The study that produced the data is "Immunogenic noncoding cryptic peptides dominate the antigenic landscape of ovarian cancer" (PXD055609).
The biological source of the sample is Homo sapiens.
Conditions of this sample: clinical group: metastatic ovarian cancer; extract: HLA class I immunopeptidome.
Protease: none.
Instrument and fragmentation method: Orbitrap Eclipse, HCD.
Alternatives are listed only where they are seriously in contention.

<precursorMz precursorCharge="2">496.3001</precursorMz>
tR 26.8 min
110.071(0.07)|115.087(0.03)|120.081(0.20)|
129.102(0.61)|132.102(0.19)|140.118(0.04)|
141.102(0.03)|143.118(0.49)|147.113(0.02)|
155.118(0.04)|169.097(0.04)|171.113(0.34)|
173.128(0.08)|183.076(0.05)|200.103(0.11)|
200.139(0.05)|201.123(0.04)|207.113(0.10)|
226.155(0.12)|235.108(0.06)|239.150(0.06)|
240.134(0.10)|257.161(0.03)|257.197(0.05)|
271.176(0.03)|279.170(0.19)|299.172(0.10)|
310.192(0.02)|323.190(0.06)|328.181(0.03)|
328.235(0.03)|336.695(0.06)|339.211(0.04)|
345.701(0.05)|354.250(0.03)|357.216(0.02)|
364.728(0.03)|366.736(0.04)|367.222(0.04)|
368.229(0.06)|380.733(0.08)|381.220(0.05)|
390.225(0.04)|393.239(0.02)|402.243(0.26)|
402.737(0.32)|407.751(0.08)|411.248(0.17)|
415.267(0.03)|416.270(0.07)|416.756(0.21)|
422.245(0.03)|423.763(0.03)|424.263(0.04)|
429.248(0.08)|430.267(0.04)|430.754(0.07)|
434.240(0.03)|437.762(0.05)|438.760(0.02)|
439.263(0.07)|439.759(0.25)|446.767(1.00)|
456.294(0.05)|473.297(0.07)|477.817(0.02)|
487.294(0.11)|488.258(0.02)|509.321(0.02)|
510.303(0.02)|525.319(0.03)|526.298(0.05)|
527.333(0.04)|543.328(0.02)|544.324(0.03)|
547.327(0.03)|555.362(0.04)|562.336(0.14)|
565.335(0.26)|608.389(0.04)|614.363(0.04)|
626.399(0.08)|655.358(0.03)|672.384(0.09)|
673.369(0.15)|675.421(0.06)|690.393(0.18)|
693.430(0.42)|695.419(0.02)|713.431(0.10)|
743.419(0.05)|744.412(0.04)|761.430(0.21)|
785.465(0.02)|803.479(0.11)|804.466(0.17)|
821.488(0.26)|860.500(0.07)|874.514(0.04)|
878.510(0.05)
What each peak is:
446.767 → y_8(2+)
143.118 → a_2
693.430 → y_6
171.113 → b_2
402.737 → y_7-NH3(2+)
821.488 → y_7
402.243 → y_7-H2O(2+)
565.335 → y_5
120.081 → imm F
279.170 → y_2
132.102 → y_1
804.466 → y_7-NH3
411.248 → y_7(2+)
200.103 → internal-AQ
487.294 → prec-H2O(2+)
803.479 → y_7-H2O
207.113 → internal-SF-CO
299.172 → b_3
713.431 → b_7
626.399 → b_6
430.754 → b_8(2+)
860.500 → b_8
235.108 → internal-SF
675.421 → y_6-H2O
257.197 → internal-KK
456.294 → internal-AQKK
437.762 → y_8-H2O(2+)
200.139 → internal-KA
874.514 → y_8-H2O
555.362 → b_5
608.389 → b_6-H2O
434.240 → internal-KASF
415.267 → internal-KKAS
328.235 → internal-KKA
257.161 → internal-QK
547.327 → y_5-H2O
422.245 → b_8-NH3(2+)
271.176 → a_3
695.419 → b_7-H2O
357.216 → b_7(2+)
Rank 1: VAQKKASFL
Assignment confidence: 99%
Not ruled out: none
Calculated monoisotopic mass: 990.5862 Da
Matched intensity: 58%
Bonds covered: 8 of 8
Measured neutral mass: 990.586 Da
Order not fixed by the main ion series: none